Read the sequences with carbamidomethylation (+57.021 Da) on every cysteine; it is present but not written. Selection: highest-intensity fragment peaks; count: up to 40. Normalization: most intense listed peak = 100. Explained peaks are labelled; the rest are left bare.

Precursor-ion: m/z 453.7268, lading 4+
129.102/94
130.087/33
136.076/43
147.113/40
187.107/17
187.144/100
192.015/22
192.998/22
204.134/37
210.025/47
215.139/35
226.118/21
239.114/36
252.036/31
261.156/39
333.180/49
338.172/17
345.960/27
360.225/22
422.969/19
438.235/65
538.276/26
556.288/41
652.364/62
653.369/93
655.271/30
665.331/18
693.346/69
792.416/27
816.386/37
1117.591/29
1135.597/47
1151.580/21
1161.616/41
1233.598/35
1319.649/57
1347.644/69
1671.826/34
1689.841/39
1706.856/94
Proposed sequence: no peptide assigned
Precursor neutral mass: 1810.878 Da

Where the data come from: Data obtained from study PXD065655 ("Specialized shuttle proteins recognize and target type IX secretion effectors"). The sample originates from Flavobacterium johnsoniae. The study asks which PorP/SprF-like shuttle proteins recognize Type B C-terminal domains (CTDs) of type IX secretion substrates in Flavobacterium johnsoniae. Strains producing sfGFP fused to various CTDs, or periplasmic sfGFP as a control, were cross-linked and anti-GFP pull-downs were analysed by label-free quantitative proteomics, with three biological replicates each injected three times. Experimental condition: strain: CJ1827 (streptomycin-resistant derivative of ATCC 17061); material: cell lysate; medium: Casitone Yeast Extract (CYE); extract: anti-GFP co-immunoprecipitation after DSSO cross-linking. The digest was prepared with trypsin. Data acquired on Q Exactive Plus. Peaks come from MaxQuant's processed lists, in which most multiply charged fragments are given as 1+.